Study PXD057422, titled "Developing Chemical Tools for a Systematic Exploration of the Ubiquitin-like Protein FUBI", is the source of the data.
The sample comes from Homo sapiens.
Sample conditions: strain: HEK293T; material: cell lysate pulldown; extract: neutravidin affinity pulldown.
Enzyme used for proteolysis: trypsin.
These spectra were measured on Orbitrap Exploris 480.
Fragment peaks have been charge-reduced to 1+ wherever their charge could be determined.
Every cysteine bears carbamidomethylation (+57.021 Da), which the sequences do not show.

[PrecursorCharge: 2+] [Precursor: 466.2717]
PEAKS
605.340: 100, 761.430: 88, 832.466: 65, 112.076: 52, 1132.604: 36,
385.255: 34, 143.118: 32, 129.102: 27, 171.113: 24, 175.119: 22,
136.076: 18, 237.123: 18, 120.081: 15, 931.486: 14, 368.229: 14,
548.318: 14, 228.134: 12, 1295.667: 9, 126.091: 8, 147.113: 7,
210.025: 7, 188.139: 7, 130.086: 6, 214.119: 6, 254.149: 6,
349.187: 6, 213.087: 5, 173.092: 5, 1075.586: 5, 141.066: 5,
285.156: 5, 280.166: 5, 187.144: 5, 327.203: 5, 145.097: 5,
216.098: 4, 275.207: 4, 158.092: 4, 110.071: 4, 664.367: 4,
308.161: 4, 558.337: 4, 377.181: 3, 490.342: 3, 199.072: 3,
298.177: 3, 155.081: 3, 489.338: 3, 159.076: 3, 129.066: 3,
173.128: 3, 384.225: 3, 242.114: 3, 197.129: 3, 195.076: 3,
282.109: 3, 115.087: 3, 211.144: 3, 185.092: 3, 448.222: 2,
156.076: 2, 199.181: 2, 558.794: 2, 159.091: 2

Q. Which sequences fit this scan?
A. VAK[+27.9949]GYPLR
Match confidence: 90%

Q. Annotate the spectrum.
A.
- 136.076: imm(Y)
- 143.118: a2
- 158.092: y1-NH3
- 171.113: b2
- 175.119: y1
- 211.144: int PL
- 214.119: int K[+27.9949]G
- 228.134: int AK[+27.9949]
- 285.156: int AK[+27.9949]G
- 327.203: b3
- 368.229: y3-NH3
- 377.181: int K[+27.9949]GY
- 384.225: b4
- 385.255: y3
- 448.222: int AK[+27.9949]GY
- 548.318: y4
- 605.340: y5
- 761.430: y6
- 832.466: y7